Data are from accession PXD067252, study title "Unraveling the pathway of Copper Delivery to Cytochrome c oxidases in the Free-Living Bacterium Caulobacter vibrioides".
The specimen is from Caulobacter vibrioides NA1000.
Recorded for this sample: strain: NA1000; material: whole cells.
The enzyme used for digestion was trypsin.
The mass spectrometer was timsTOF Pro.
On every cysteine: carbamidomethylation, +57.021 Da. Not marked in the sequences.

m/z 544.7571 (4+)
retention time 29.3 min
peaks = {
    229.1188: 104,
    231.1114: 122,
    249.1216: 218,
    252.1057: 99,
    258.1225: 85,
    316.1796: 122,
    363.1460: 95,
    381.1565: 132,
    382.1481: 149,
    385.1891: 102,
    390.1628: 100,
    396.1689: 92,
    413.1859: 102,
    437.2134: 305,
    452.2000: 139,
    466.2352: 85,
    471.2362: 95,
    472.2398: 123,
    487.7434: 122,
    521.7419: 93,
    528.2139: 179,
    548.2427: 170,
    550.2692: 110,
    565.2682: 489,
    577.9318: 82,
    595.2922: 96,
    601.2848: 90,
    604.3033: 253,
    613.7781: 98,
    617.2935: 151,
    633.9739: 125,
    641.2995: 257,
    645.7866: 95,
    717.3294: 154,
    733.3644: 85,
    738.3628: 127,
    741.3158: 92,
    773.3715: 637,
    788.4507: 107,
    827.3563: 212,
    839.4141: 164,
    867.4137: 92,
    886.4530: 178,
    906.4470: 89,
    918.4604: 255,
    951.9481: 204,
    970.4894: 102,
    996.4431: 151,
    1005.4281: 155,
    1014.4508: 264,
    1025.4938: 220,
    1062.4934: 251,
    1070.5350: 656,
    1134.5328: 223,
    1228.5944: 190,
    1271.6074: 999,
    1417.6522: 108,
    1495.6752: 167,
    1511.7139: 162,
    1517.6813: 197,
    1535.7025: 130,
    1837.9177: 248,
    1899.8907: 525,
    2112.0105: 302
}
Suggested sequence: FEHNITYHTM(+15.99)LHAQFDR
Est. probability: 0.99
Modifications: oxidation on M10
Theoretical neutral mass: 2174.9956 Da
Backbone bonds with an ion: 9 of 16
Protein match: Citrate synthase (CCNA_01983, A0A0H3C985)
Residues whose order the peaks leave open: F1-E2, H3-N4, T6-Y7, T9-M10, H12-A13, F15-R17
Identified fragments: 437.2134 -> y3; 565.2682 -> y4; 773.3715 -> y6; 886.4530 -> y7; 1134.5328 -> y9; 1271.6074 -> y10; 1535.7025 -> y12; 550.2692 -> y13 3+; 1899.8907 -> y15; 633.9739 -> y15 3+; 528.2139 -> b4; 641.2995 -> b5; 521.7419 -> b8 2+; 645.7866 -> b10 2+; 548.2427 -> y4-NH3; 1070.5350 -> y9-CH4SO; 1417.6522 -> y11-NH3; 1517.6813 -> y12-H2O; 396.1689 -> b3-H2O; 249.1216 -> a2